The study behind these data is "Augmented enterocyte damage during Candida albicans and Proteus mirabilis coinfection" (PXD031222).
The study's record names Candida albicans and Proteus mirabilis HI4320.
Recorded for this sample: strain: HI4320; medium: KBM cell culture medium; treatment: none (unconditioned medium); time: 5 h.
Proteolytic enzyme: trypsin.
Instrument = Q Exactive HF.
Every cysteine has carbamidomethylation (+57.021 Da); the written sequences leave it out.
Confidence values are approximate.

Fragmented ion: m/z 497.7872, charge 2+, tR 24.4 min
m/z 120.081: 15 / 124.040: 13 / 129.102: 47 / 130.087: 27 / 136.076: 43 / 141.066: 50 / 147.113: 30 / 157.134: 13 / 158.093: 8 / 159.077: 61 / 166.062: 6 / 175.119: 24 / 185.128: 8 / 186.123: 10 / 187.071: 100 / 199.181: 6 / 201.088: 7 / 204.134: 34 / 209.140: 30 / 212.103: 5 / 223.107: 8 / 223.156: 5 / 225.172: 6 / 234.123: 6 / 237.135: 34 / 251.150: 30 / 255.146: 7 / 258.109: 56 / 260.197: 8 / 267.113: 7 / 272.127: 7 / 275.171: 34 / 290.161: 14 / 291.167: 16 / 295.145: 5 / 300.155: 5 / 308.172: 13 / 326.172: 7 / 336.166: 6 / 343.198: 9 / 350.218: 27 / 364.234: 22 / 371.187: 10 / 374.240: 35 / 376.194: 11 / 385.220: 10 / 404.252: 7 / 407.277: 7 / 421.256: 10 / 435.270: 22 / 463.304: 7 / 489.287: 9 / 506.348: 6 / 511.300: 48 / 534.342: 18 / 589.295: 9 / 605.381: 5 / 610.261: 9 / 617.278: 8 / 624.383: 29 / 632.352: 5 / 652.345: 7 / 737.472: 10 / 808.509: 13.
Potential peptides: {"GEALIHVAGK": "99%"}
Modifications: none; Elemental formula: C44H75N13O13; Monoisotopic mass: 993.5607 Da; Precursor error: -0.9 ppm; Matched intensity: 65%; Backbone bonds with an ion: 8 of 9; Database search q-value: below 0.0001; Protein's organism: Proteus mirabilis
Fragment annotation:
m/z 120.081: 15 ? / 124.040: 13 ? / 129.102: 47 y1-H2O / 130.087: 27 y1-NH3 / 136.076: 43 ? / 141.066: 50 ? / 147.113: 30 y1 / 157.134: 13 internal AL-CO / 158.093: 8 ? / 159.077: 61 a2 / 166.062: 6 ? / 175.119: 24 ? / 185.128: 8 internal AL / 186.123: 10 y2-H2O / 187.071: 100 b2 / 199.181: 6 ? / 201.088: 7 internal EA / 204.134: 34 y2 / 209.140: 30 internal HV-CO / 212.103: 5 ? / 223.107: 8 ? / 223.156: 5 internal IH-CO / 225.172: 6 ? / 234.123: 6 ? / 237.135: 34 internal HV / 251.150: 30 internal IH / 255.146: 7 ? / 258.109: 56 b3 / 260.197: 8 ? / 267.113: 7 ? / 272.127: 7 ? / 275.171: 34 y3 / 290.161: 14 ? / 291.167: 16 ? / 295.145: 5 ? / 300.155: 5 ? / 308.172: 13 internal HVA / 326.172: 7 ? / 336.166: 6 ? / 343.198: 9 ? / 350.218: 27 internal IHV / 364.234: 22 internal LIH / 371.187: 10 ? / 374.240: 35 y4 / 376.194: 11 ? / 385.220: 10 ? / 404.252: 7 ? / 407.277: 7 ? / 421.256: 10 internal IHVA / 435.270: 22 internal ALIH / 463.304: 7 internal LIHV / 489.287: 9 ? / 506.348: 6 ? / 511.300: 48 y5 / 534.342: 18 ? / 589.295: 9 ? / 605.381: 5 ? / 610.261: 9 ? / 617.278: 8 ? / 624.383: 29 y6 / 632.352: 5 ? / 652.345: 7 ? / 737.472: 10 y7 / 808.509: 13 y8.